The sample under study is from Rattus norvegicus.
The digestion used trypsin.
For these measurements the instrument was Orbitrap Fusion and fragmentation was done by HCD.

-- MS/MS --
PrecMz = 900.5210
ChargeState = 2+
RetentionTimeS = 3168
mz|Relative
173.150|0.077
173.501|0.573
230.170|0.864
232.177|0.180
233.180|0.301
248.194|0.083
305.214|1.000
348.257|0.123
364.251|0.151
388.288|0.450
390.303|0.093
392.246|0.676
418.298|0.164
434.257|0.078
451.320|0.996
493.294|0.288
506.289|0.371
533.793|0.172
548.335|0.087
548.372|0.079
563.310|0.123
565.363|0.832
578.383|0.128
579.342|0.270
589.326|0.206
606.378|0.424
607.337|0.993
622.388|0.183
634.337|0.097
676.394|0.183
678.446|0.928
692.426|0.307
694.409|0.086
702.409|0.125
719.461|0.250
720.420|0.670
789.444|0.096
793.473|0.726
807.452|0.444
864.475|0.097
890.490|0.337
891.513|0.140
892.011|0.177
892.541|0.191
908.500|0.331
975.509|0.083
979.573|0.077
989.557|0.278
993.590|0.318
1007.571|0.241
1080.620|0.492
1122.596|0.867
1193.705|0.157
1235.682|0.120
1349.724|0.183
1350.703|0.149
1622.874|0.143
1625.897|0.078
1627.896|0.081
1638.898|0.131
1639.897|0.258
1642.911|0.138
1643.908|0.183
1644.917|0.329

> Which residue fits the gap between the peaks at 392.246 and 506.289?
The gap is 114.043, which matches asparagine (N), residue mass 114.043.

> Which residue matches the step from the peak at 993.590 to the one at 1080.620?
Gap 87.030: serine (S), residue mass 87.032.

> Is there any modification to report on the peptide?
Yes, namely a TMTpro tag on the N-terminus and a TMTpro tag on K11.

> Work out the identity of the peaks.
451.320 [y1 +K(+304.21)], 565.363 [y2 +N], 678.446 [y3 +L], 793.473 [y4 +D], 892.541 [y5 +V], 993.590 [y6 +T], 1080.620 [y7 +S], 1193.705 [y8 +I], 392.246 [b1 +(+304.21)-S], 506.289 [b2 +N], 607.337 [b3 +T], 720.420 [b4 +I], 807.452 [b5 +S], 908.500 [b6 +T], 1007.571 [b7 +V], 1122.596 [b8 +D], 1235.682 [b9 +L], 1349.724 [b10 +N], 548.335 [y2-NH3], 589.326 [b3-H2O], 702.409 [b4-H2O], 789.444 [b5-H2O], 890.490 [b6-H2O], 989.557 [b7-H2O], 364.251 [a1], 579.342 [a3], 692.426 [a4], 979.573 [a7], 891.513 [p-H2O 2+], 892.011 [p-NH3 2+], 305.214 [cleaved tag]

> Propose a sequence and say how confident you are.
{"(+304.21)-SNTISTVDLNK(+304.21)": 0.99}

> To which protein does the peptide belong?
GRB2-associated binding protein 1 (Gab1, A0ABK0M2Z7), residues 412 to 422.

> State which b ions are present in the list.
b1, b2, b3, b4, b5, b6, b7, b8, b9 and b10.

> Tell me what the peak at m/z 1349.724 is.
m/z 1349.724 is identified as b10, representing the first 10 residues (SNTISTVDLN), charge 1+.

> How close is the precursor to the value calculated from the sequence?
The expected m/z is 900.5216, making the error -0.6 ppm.